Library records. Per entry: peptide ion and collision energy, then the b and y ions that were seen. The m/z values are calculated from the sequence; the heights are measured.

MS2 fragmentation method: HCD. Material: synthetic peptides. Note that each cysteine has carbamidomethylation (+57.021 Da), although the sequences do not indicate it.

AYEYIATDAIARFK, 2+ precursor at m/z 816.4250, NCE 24
364.150   33% [b3]
527.214   33% [b4]
634.854   33% [y11^2]
699.375   33% [y12^2]
705.441   33% [y6]
921.515   33% [y8]
992.552   100% [y9]

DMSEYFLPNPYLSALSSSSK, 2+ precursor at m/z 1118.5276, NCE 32
147.113   1% [y1]
234.145   2% [y2]
247.075   10% [b2]
321.177   3% [y3]
334.107   7% [b3]
408.209   5% [y4]
463.149   14% [b4]
495.241   12% [y5]
570.301   2% [y11^2]
608.325   8% [y6]
626.213   13% [b5]
675.849   4% [y13^2]
679.362   8% [y7]
732.391   4% [y14^2]
766.394   21% [y8]
773.281   13% [b6]
879.478   9% [y9]
886.365   6% [b7]
1042.542   2% [y10]
1139.594   29% [y11]
1253.637   6% [y12]
1350.690   100% [y13]
1463.774   13% [y14]
1610.842   5% [y15]

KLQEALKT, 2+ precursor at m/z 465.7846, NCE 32
120.066   33% [y1]
242.186   38% [b2]
248.160   48% [y2]
361.245   5% [y3]
370.245   14% [b3]
432.282   10% [y4]
499.287   14% [b4]
561.324   10% [y5]
570.325   48% [b5]
683.409   100% [b6]
689.383   24% [y6]
802.467   29% [y7]
811.504   14% [b7]

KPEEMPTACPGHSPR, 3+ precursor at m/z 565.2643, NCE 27
175.119   4% [y1]
226.155   11% [b2]
248.635   3% [y4^2]
272.172   4% [y2]
325.672   49% [y6^2]
359.204   8% [y3]
405.687   17% [y7^2]
407.194   3% [b7^2]
441.206   4% [y8^2]
484.240   2% [b4]
496.263   9% [y4]
540.256   19% [y10^2]
553.284   14% [y5]
605.776   10% [y11^2]
615.281   17% [b5]
650.337   100% [y6]
668.295   3% [b12^2]
670.298   3% [y12^2]
711.811   3% [b13^2]
712.333   2% [b6]
734.819   12% [y13^2]
783.345   33% [y14^2]
810.368   15% [y7]
813.381   12% [b7]
881.405   7% [y8]
884.418   39% [b8]
1044.449   16% [b9]
1079.505   10% [y10]

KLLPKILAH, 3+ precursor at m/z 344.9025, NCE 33
156.077   100% [y1]
227.114   33% [y2]
242.186   1% [b2]
339.719   15% [y6^2]
340.198   16% [y3]
355.270   9% [b3]
396.261   1% [y7^2]
452.323   4% [b4]
453.282   12% [y4]
580.418   1% [b5]
581.377   6% [y5]
678.430   5% [y6]

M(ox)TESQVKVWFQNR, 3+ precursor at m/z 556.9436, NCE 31
175.119   17% [y1]
249.090   25% [b2]
282.648   3% [y4^2]
289.162   10% [y2]
375.688   6% [y5^2]
378.133   8% [b3]
417.220   30% [y3]
460.231   2% [b8^2]
489.269   24% [y7^2]
538.804   20% [y8^2]
564.289   78% [y4]
593.224   3% [b5]
602.833   10% [y9^2]
646.349   70% [y10^2]
692.292   7% [b6]
710.870   67% [y11^2]
750.368   100% [y5]
761.394   35% [y12^2]
849.437   56% [y6]
919.455   5% [b8]
977.532   20% [y7]
1076.600   7% [y8]

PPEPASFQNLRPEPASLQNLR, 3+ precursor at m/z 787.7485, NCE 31
175.119   8% [y1]
195.113   7% [b2]
324.155   18% [b3]
449.759   2% [y8^2]
492.245   1% [b5]
530.305   2% [y4]
562.807   1% [y10^2]
619.320   4% [b11^2]
640.857   2% [y11^2]
697.399   3% [y12^2]
730.421   2% [y6]
732.367   5% [b13^2]
754.421   5% [y13^2]
801.458   2% [y7]
816.412   2% [b15^2]
818.450   7% [y14^2]
891.984   8% [y15^2]
898.510   14% [y8]
935.500   20% [y16^2]
968.447   1% [b9]
971.019   14% [y17^2]
980.500   1% [b18^2]
1019.545   100% [y18^2]
1037.521   2% [b19^2]
1084.066   19% [y19^2]
1094.063   1% [b20^2]
1124.606   13% [y10]
1132.593   31% [y20^2]

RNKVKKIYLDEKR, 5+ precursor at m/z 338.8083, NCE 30
152.111   6% [y2^2]
175.119   100% [y1]
200.127   6% [b3^2]
216.632   41% [y3^2]
249.661   12% [b4^2]
252.173   6% [b6^3]
271.151   21% [b2]
303.214   44% [y2]
313.708   9% [b5^2]
330.687   9% [y5^2]
344.222   9% [b8^3]
377.756   21% [b6^2]
399.246   44% [b3]
412.219   9% [y6^2]
431.263   6% [y10^3]
432.257   24% [y3]
434.298   18% [b7^2]
498.315   15% [b4]
515.830   32% [b8^2]
532.809   6% [y8^2]
547.283   59% [y4]
626.410   18% [b5]
660.367   29% [y5]
823.431   18% [y6]
936.515   9% [y7]

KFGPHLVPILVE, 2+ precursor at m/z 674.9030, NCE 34
148.060   48% [y1]
247.129   83% [y2]
333.192   1% [b3]
340.698   4% [b6^2]
360.213   7% [y3]
390.232   21% [b7^2]
430.245   2% [b4]
438.758   71% [b8^2]
495.300   61% [b9^2]
551.842   49% [b10^2]
567.304   8% [b5]
570.350   11% [y5]
601.376   7% [b11^2]
669.418   2% [y6]
680.388   23% [b6]
779.456   100% [b7]
876.509   4% [b8]
989.593   79% [b9]
1102.677   83% [b10]
1201.746   6% [b11]

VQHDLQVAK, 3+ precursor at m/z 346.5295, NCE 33
147.113   100% [y1]
218.150   54% [y2]
228.134   9% [b2]
240.614   4% [b4^2]
317.218   22% [y3]
365.193   15% [b3]
405.727   3% [y7^2]
480.220   21% [b4]
558.361   4% [y5]
593.304   9% [b5]
673.388   7% [y6]
721.363   5% [b6]

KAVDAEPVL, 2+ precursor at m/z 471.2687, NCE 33
132.102   25% [y1]
200.139   1% [b2]
231.170   4% [y2]
299.208   5% [b3]
307.661   2% [b6^2]
328.223   6% [y3]
356.187   2% [b7^2]
414.235   6% [b4]
457.266   2% [y4]
485.272   12% [b5]
614.314   100% [b6]
711.367   10% [b7]
810.436   14% [b8]